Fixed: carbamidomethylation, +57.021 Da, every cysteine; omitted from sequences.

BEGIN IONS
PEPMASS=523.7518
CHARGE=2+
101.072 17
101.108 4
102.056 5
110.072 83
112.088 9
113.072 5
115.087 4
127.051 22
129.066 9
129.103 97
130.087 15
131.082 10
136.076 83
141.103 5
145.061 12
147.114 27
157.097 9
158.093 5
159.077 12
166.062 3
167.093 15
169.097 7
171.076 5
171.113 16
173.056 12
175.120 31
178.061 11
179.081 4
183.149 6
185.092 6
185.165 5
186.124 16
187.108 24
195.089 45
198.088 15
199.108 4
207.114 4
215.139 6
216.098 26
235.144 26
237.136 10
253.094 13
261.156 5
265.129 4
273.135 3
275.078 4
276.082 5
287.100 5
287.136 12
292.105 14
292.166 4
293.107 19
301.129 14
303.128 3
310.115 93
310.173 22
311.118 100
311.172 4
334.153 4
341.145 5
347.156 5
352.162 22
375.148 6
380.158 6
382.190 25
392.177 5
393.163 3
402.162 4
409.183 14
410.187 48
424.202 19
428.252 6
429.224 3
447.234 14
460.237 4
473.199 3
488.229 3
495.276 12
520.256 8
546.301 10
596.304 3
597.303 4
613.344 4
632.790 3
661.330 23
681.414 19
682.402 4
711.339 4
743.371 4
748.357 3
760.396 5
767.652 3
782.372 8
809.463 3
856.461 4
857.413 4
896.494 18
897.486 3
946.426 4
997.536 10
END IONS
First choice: GDNVDVHYK (99%)
Chemical formula: C45H67N13O16 | Mass error: +5.9 ppm | Intensity explained: 32% | Cleavages seen: 7 of 8 | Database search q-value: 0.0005 | Taxon: Neurospora crassa | Residues whose order the peaks leave open: G1-D2
Peak assignments:
- 101.11: K immonium
- 110.07: H immonium
- 129.10: y1-H2O
- 130.09: y1-NH3
- 136.08: Y immonium
- 145.06: a2
- 147.11: y1
- 173.06: b2
- 287.10: b3
- 292.17: y2-H2O
- 310.17: y2
- 352.16: int. DVH
- 429.22: y3-H2O
- 447.23: y3
- 546.30: y4
- 661.33: y5
- 743.37: y6-NH3
- 760.40: y6
- 857.41: y7-NH3

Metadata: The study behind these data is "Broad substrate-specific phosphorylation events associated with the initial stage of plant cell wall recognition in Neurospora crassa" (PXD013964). Taxon: Neurospora crassa. Experimental condition: strain: FGSC 2489; genotype: wild type; medium: Vogel's salts, pre-grown on 2% sucrose; treatment: D-xylose; dose: 2 mM; time: 2 minute. The enzyme used for digestion was trypsin. Which instrument? Q Exactive.